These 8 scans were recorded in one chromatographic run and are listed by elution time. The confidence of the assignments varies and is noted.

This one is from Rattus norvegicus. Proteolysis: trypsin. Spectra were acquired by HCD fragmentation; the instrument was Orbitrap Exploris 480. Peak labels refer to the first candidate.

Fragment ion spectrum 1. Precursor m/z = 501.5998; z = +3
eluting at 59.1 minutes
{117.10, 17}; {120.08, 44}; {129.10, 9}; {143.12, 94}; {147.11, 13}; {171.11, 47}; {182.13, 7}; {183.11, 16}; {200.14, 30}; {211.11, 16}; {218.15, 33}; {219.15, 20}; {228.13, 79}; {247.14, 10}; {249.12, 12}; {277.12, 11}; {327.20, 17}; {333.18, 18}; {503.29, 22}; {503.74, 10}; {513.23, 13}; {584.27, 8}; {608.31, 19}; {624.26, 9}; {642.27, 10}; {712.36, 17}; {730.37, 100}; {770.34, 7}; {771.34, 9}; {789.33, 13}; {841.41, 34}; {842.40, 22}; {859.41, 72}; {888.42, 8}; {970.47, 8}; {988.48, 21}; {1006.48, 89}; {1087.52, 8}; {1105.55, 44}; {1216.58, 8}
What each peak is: 147.11 y(1); 218.15 y(2); 333.18 y(3); 503.29 y(5); 730.37 y(8); 859.41 y(9); 1006.48 y(10); 503.74 y(10)^2; 1105.55 y(11); 171.11 b(2); 129.10 y(1)-H2O; 200.14 y(2)-H2O; 712.36 y(8)-H2O; 841.41 y(9)-H2O; 842.40 y(9)-NH3; 988.48 y(10)-H2O; 1216.58 y(12)-NH3; 608.31 y(12)-H2O^2; 143.12 a(2); 219.15 int(VF-CO); 228.13 int(VQ); 247.14 int(VF); 249.12 int(FE-CO); 277.12 int(FE); 327.20 int(VVQ); 120.08 Imm-F
Rank 1: AVVQVFEGT[Dehydrated]SGIDAK (0.50); or AVVQVFEGTS[Dehydrated]GIDAK (0.40)
The fragments leave the site open.

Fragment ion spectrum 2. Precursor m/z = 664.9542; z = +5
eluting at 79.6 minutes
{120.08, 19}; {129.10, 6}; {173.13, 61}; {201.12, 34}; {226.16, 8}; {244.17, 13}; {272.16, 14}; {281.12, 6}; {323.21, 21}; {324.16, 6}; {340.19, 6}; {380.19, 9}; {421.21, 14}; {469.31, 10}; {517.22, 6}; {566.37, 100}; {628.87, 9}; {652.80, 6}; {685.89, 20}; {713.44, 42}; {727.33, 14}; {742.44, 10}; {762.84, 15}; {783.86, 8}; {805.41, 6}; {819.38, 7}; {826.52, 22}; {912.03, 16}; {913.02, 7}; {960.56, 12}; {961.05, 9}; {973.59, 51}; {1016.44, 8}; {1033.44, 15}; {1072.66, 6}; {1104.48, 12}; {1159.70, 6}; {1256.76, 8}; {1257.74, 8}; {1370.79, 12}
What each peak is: 244.17 y(2); 469.31 y(4); 566.37 y(5); 713.44 y(6); 826.52 y(7); 973.59 y(8); 1072.66 y(9); 1159.70 y(10); 628.87 y(11)^2; 1370.79 y(13); 685.89 y(13)^2; 742.44 y(14)^2; 912.03 y(17)^2; 960.56 y(18)^2; 201.12 b(2); 272.16 b(3); 652.80 b(12)^2; 129.10 y(1)-H2O; 226.16 y(2)-H2O; 173.13 a(2); 323.21 int(PPK); 324.16 int(PPE); 340.19 int(PEL); 421.21 int(PPPE); 120.08 Imm-F
Rank 1: TVAPSTC[Carbamidomethyl]SK[Methyl]PTC[Carbamidomethyl]PPPELLGGPSVFIFPPKPK (0.80)

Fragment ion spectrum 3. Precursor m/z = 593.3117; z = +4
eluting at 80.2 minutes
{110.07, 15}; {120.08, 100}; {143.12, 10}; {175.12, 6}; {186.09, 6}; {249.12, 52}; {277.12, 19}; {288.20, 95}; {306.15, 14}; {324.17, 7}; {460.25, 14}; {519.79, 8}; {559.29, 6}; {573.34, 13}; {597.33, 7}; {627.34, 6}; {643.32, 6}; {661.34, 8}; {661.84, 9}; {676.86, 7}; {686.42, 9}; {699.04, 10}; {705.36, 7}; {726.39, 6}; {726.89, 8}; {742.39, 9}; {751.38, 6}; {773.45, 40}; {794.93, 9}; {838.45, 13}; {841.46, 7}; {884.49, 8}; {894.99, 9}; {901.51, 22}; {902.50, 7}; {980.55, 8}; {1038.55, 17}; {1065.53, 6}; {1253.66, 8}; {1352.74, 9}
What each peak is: 175.12 y(1); 288.20 y(2); 460.25 y(4); 573.34 y(5); 686.42 y(6); 773.45 y(7); 901.51 y(8); 519.79 y(9)^2; 1253.66 y(11); 627.34 y(11)^2; 1352.74 y(12); 676.86 y(12)^2; 726.39 y(13)^2; 794.93 y(14)^2; 838.45 y(15)^2; 894.99 y(16)^2; 277.12 b(2); 559.29 b(10)^2; 884.49 y(8)-NH3; 1038.55 y(19)-H2O^2; 249.12 a(2); 306.15 int(SAF); 324.17 int(SHV); 110.07 Imm-H; 120.08 Imm-F; 726.89 y(13)^2 isotope
Rank 1: FESAFLSHVVSQHQSLLGN[Deamidated]IR (0.99)

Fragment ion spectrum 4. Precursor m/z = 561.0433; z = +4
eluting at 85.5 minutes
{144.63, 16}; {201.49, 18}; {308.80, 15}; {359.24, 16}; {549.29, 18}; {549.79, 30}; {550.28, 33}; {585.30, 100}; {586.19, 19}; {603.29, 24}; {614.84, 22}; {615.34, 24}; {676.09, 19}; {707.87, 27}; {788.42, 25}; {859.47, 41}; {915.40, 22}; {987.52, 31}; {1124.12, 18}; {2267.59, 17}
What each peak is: 359.24 y(3); 788.42 y(6); 859.47 y(7); 987.52 y(8); 614.84 y(10)^2; 707.87 y(12)^2; 585.30 b(5); 549.29 y(9)-H2O^2; 615.34 y(10)^2 isotope
Rank 1: NKLNDLEDALQQAK[Carbamidomethyl]EDLAR (0.20); or NKLNDLEDALQQAKED[Carbamidomethyl]LAR (0.10); or NKLNDLEDALQQAKE[Carbamidomethyl]DLAR (0.05)
The fragments leave the site open.

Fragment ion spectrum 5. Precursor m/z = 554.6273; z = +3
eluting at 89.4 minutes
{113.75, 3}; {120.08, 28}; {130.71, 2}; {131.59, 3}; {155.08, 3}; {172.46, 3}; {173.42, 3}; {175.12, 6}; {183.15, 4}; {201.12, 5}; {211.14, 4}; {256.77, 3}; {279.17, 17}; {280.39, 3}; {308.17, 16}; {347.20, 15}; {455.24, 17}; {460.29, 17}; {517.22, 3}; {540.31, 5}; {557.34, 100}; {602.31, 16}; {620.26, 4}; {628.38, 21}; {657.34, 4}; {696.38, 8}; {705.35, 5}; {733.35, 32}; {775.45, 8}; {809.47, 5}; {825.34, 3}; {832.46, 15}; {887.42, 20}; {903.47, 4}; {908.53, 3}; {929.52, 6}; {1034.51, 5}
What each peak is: 175.12 y(1); 347.20 y(3); 460.29 y(4); 557.34 y(5); 279.17 y(5)^2; 628.38 y(6); 775.45 y(7); 832.46 y(8); 929.52 y(9); 308.17 b(2); 455.24 b(3); 602.31 b(4); 733.35 b(5); 887.42 b(7); 540.31 y(5)-NH3; 705.35 a(5); 155.08 int(PG); 183.15 int(PL-CO); 211.14 int(PL); 120.08 Imm-F
Rank 1: [Carbamidomethyl]-LHFFMPGFAPLTAR (0.60); or LH[Carbamidomethyl]FFMPGFAPLTAR (0.10)
The fragments leave the site open.

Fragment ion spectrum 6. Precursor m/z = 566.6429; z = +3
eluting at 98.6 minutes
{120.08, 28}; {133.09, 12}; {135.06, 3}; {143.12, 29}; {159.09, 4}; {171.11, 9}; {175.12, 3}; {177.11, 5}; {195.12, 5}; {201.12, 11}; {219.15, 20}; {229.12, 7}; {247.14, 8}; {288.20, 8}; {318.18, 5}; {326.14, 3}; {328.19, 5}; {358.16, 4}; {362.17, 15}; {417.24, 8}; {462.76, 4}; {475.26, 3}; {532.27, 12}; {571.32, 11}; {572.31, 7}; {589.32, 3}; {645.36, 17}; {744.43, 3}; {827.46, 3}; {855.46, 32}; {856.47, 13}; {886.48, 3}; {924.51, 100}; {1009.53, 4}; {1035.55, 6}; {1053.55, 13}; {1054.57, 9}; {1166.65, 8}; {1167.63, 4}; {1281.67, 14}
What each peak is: 175.12 y(1); 288.20 y(2); 744.43 y(6); 827.46 y(7); 924.51 y(8); 462.76 y(8)^2; 171.11 b(2); 318.18 b(3); 417.24 b(4); 532.27 b(5); 645.36 b(6); 1053.55 b(10); 1166.65 b(11); 1281.67 b(12); 1035.55 b(10)-H2O; 143.12 a(2); 201.12 int(DL-CO); 219.15 int(VF-CO); 229.12 int(DL); 247.14 int(VF); 328.19 int(VDL); 358.16 int(DLE); 362.17 int(FVD); 120.08 Imm-F
Rank 1: AVFVDLEPT[Dehydrated]VIDEIR (0.90)

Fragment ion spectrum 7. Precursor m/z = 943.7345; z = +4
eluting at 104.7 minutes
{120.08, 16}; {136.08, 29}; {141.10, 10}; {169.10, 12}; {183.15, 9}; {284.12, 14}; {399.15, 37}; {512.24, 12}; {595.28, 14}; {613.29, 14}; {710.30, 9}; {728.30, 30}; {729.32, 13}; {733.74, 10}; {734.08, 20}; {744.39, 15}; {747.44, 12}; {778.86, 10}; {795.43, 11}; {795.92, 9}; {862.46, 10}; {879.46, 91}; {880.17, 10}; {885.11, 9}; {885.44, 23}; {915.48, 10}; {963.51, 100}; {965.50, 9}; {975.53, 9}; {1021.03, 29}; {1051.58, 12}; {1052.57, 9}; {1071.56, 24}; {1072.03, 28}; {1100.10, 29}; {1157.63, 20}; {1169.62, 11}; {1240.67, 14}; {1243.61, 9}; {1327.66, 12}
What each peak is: 747.44 y(7); 862.46 y(8); 975.53 y(9); 1169.62 y(10); 1240.67 y(11); 795.43 y(14)^2; 879.46 y(16)^2; 963.51 y(18)^2; 1021.03 y(19)^2; 1071.56 y(20)^2; 885.11 y(25)^3; 744.39 b(8); 141.10 int(PA-CO); 169.10 int(PA); 399.15 int(PADD); 512.24 int(PADDL); 613.29 int(PADDLT); 120.08 Imm-F; 136.08 Imm-Y; 885.44 y(25)^3 isotope
Rank 1: GSITSVQAIYVPADDLTDPAPATTFAH[Carbamidomethyl]LDATTVLSR (0.35)

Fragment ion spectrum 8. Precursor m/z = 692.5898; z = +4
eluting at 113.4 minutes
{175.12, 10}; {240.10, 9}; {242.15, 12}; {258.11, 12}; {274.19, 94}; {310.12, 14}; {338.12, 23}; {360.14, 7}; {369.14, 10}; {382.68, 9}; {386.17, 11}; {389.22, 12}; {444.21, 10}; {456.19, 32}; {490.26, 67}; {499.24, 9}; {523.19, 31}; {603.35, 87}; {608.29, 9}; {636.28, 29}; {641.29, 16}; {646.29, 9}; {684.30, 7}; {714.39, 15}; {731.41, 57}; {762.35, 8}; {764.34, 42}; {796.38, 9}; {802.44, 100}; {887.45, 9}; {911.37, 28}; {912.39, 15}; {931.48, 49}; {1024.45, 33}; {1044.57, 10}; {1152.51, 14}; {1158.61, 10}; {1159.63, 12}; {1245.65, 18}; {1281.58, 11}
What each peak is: 175.12 y(1); 274.19 y(2); 389.22 y(3); 490.26 y(4); 603.35 y(5); 731.41 y(6); 802.44 y(7); 931.48 y(8); 1044.57 y(9); 1158.61 y(10); 1245.65 y(11); 338.12 b(2); 523.19 b(4); 636.28 b(5); 764.34 b(6); 911.37 b(7); 1024.45 b(8); 1152.51 b(9); 714.39 y(6)-NH3; 310.12 a(2); 608.29 a(5); 240.10 int(QE-H2O); 242.15 int(QL); 258.11 int(QE); 360.14 int(C[Propionamide]GQ); 386.17 int(QEQ)
Rank 1: YC[Propionamide]GQLQM[Oxidation]IQEQISNLEAQITDVR (0.75)